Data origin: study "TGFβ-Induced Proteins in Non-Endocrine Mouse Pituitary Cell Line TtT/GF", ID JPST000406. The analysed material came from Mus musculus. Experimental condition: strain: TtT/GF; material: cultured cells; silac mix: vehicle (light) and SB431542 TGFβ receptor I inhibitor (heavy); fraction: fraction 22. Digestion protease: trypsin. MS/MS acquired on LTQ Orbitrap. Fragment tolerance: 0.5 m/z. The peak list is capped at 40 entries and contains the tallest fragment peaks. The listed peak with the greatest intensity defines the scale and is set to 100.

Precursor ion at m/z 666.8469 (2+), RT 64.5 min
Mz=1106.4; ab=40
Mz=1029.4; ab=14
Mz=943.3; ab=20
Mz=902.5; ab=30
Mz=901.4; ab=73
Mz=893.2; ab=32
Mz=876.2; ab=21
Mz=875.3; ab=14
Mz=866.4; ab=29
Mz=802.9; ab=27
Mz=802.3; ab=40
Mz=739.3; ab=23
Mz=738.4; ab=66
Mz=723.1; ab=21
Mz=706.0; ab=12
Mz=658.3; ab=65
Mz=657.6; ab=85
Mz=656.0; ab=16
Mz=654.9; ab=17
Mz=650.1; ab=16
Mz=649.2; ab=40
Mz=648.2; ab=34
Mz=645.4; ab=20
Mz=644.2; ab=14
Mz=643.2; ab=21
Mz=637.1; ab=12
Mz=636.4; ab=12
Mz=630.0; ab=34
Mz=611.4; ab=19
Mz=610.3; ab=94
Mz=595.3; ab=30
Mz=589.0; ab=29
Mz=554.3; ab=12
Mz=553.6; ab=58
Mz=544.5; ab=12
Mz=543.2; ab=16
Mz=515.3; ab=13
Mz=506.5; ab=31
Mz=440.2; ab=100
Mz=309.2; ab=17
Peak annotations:
mz,ion
309.2,y2
440.2,y3
515.3,y8++
589.0,y9++
595.3,b5
610.3,y5
611.4,y5 13C
657.6,precursor-H2O++
723.1,b6
738.4,y6
739.3,y6 13C
875.3,b8-H2O
893.2,b8
901.4,y7
902.5,y7 13C
1029.4,y8
Plausible peptides:
- VGFQYQGIMQR(+6) (99%)
Molecular formula: C53[13C]6H91N17O16S; Monoisotopic mass: 1331.6752 Da; Matched intensity: 52%; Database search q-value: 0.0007; Protein match: YLP motif-containing protein 1 (Ylpm1, Q9R0I7); Location: 362-372; Species: Mus musculus; Precursor neutral mass: 1331.679 Da; Residues whose order the peaks leave open: V1-G2, G7-I8, Q10-R11